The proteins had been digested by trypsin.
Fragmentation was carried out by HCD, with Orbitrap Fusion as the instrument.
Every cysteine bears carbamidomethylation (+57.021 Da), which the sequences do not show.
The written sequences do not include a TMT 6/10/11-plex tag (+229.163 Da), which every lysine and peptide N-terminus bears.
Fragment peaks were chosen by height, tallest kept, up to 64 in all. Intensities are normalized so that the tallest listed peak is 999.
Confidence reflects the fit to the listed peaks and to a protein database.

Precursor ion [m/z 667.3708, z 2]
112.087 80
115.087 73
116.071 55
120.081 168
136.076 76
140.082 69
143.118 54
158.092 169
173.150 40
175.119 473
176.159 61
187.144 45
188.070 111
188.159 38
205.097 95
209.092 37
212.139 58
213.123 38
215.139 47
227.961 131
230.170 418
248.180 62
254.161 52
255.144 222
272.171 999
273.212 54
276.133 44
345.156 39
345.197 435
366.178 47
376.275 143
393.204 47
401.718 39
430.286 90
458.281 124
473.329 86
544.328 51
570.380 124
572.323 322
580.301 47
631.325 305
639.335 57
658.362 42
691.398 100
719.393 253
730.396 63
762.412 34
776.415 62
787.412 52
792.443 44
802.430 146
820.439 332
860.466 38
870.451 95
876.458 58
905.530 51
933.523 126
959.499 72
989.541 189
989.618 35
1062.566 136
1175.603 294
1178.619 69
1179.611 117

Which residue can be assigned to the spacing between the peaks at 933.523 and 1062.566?
Here the gap is 129.043, a match for glutamate (E) with its residue mass of 129.043.

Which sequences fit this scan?
DLNFTIEPR (0.99)

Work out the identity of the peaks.
112.087 → immonium R-NH3
120.081 → immonium F
158.092 → y1-NH3
175.119 → y1
187.144 → int. TI-CO
215.139 → int. TI
230.170 → whole tag
254.161 → y2-H2O
255.144 → y2-NH3
272.171 → y2
345.197 → b1
430.286 → a2
458.281 → b2
544.328 → a3
572.323 → b3
658.362 → parent-H2O^2
691.398 → a4
719.393 → b4
762.412 → y6
792.443 → a5
802.430 → b5-H2O
820.439 → b5
876.458 → y7
905.530 → a6
933.523 → b6
989.541 → y8
1062.566 → b7

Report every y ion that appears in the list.
y1, y2, y6, y7 and y8.

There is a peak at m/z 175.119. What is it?
The ion y1 accounts for m/z 175.119: the last residue (R), charge 1+.